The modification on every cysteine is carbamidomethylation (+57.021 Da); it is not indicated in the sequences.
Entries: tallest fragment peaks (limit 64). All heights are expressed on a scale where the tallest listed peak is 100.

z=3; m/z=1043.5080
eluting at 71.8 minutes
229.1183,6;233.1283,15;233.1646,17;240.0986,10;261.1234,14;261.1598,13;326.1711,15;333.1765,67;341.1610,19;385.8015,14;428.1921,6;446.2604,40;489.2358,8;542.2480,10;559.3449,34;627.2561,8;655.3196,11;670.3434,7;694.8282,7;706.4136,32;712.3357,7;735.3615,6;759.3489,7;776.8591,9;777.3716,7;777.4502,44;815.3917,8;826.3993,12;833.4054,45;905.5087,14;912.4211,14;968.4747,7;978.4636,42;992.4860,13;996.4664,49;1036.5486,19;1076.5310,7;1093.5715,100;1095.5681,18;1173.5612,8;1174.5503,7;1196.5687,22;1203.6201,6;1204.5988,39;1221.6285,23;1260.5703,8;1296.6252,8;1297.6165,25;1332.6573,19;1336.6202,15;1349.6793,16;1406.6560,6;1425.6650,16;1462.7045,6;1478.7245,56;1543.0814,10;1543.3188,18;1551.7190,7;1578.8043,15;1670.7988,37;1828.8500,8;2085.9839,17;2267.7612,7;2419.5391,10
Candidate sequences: {"YPLDSEKYPGWSQVEQQGMQAFLIGEK": "confident, 99%"}
Modified residues: none | Share of listed intensity explained: 70% | Cleavages seen: 18 of 26 | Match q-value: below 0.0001 | From protein: Sugar ABC transporter substrate-binding protein (FUT82_05780, A0AAE6M7A2) | Position in protein: 384-410 | Measured neutral mass: 3127.502 Da | Stretches of unproven order: Y1-P2, L3-D4, S5-K7, P9-W11, G25-K27
What each peak is: 229.1183 internal-LD | 233.1283 a2 | 233.1646 internal-FL-28 | 261.1234 b2 | 261.1598 internal-FL | 326.1711 internal-PLD | 333.1765 y3 | 341.1610 internal-PGW | 428.1921 internal-PGWS | 446.2604 y4 | 489.2358 b4 | 542.2480 internal-PLDSE | 559.3449 y5 | 655.3196 internal-PGWSQV | 670.3434 internal-PLDSEK | 706.4136 y6 | 712.3357 b12^2+ | 777.4502 y7 | 815.3917 b7-18 | 833.4054 b7 | 905.5087 y8 | 968.4747 a8 | 978.4636 b8-18 | 996.4664 b8 | 1036.5486 y9 | 1093.5715 y10 | 1203.6201 y11-18 | 1204.5988 y11-17 | 1221.6285 y11 | 1332.6573 y12-17 | 1336.6202 b11 | 1349.6793 y12 | 1478.7245 y13 | 1551.7190 b13

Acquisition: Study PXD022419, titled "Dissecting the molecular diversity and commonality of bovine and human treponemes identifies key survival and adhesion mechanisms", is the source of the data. Experimental condition: organism: Treponema phagedenis; material: cell pellet. Proteins were digested with trypsin. The measurements were made on Q Exactive.